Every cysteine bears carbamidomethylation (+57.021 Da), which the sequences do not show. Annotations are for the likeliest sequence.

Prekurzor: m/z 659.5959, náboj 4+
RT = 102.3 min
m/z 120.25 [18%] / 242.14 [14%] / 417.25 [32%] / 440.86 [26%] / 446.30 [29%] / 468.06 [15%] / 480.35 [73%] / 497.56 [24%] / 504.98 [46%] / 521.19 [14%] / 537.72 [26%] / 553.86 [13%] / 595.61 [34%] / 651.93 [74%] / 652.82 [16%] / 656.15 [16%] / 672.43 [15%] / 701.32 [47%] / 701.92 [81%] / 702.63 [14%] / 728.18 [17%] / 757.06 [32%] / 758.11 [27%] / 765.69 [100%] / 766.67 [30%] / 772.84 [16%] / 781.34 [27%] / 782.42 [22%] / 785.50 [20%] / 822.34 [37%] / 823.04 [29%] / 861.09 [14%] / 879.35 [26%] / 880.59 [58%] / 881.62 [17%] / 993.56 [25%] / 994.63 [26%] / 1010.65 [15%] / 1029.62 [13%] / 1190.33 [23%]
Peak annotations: 417.25 -> y4+; 480.35 -> y9++; 537.72 -> y10++; 595.61 -> y11++; 651.93 -> y12++; 701.32 -> y13++; 468.06 -> y13+++; 765.69 -> y14++; 822.34 -> y15++; 781.34 -> b7+; 880.59 -> b8+; 440.86 -> b8++; 993.56 -> b9+; 497.56 -> b9++; 553.86 -> b10++; 772.84 -> b14-H2O++ or b14-NH3++; 120.25 -> imm(F); 881.62 -> b8+ M+1
Leading candidate: AHPDVFNVLLQVLDDGRLTDGQGR
Estimated confidence: strong
Monoisotopic mass: 2634.3514 Da; Cleavages seen: 10 of 23; Measured neutral mass: 2634.354 Da

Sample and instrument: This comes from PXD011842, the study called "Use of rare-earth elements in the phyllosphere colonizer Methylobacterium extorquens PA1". Sample: Methylorubrum extorquens PA1. Sample conditions: strain: PA1; material: bacterial cells. The protease here was trypsin. Which instrument and fragmentation? Orbitrap Fusion and HCD. MS2 resolution: low (0.5 m/z tolerance).